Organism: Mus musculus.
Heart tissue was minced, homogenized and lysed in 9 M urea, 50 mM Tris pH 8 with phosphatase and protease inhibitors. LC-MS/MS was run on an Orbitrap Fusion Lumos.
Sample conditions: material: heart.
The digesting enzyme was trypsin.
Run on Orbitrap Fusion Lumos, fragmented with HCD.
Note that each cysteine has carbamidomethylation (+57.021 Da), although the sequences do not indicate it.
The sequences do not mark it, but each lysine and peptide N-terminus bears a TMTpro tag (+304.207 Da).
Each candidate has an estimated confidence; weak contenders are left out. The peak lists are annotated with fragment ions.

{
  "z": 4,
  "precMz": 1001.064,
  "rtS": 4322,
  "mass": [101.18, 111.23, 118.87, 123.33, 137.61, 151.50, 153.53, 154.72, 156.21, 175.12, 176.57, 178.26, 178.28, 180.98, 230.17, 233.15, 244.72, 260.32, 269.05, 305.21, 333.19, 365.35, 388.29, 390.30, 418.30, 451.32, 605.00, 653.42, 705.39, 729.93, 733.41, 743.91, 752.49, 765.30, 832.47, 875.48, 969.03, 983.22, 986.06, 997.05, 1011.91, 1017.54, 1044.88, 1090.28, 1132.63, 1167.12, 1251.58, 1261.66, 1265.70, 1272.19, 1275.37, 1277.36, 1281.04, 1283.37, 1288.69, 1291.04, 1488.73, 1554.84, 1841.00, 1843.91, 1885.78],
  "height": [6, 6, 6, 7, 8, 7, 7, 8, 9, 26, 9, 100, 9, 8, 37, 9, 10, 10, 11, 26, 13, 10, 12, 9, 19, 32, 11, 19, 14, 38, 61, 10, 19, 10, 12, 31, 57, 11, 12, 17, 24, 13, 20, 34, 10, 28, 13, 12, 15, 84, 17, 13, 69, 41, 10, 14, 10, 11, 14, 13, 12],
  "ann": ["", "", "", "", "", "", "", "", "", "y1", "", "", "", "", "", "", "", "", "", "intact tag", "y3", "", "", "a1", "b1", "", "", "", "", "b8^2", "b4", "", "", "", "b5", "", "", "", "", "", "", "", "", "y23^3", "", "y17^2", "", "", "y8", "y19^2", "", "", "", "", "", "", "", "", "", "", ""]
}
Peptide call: LEADVHGKPLPTIEWLRGDKEIEESAR - probable, 90%
Matched intensity: 30% | Cleavages seen: 8 of 26 | Source protein: Titin (Ttn, A2ASS6) | Species: Mus musculus | Measured neutral mass: 4000.227 Da | Stretches of unproven order: E2-D4, H6-K8, P9-L10, P11-D19, K20-E24, S25-A26